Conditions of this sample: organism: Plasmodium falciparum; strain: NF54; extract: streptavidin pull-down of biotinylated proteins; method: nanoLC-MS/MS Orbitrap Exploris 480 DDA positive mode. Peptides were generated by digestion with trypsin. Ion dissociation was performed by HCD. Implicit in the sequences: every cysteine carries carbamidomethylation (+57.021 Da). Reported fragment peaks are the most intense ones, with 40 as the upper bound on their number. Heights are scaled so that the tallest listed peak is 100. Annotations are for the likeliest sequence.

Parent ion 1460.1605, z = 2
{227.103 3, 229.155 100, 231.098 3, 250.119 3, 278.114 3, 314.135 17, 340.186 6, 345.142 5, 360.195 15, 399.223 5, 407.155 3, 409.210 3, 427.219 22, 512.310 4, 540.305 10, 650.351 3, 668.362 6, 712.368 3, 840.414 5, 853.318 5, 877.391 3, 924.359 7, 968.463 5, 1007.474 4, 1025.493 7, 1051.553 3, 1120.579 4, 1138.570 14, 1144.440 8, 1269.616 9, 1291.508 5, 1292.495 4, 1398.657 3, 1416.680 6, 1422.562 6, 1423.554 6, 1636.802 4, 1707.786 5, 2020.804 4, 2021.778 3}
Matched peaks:
m/z 229.155: y2
m/z 360.195: y3
m/z 314.135: b3
m/z 427.219: b4
m/z 540.305: b5
m/z 668.362: b7
m/z 840.414: b9
m/z 968.463: b10
m/z 1025.493: b11
m/z 1138.570: b12
m/z 1269.616: b13
m/z 1416.680: b14
m/z 1707.786: b17
m/z 409.210: b4-H2O
m/z 650.351: b7-H2O
m/z 1007.474: b11-H2O
m/z 1120.579: b12-H2O
m/z 1398.657: b14-H2O
m/z 399.223: a4
m/z 512.310: a5
m/z 227.103: int(PE)
m/z 231.098: int(ET)
m/z 250.119: int(NY-CO)
m/z 278.114: int(NY)
m/z 340.186: int(PEL)
m/z 345.142: int(TEN)
m/z 407.155: int(ENY)
Rank 1: SPELIGAGDQGIMFGYATDETENYMPL
Est. probability: 0.99
Modified residues: none | Precursor mass error: +2.5 ppm | Backbone bonds with an ion: 13 of 26 | Peptide ends: one end was not made by the enzyme | Residues whose order the peaks leave open: S1-E3, G6-A7, G8-D9, G15-A17, T18-Y24, P26-L27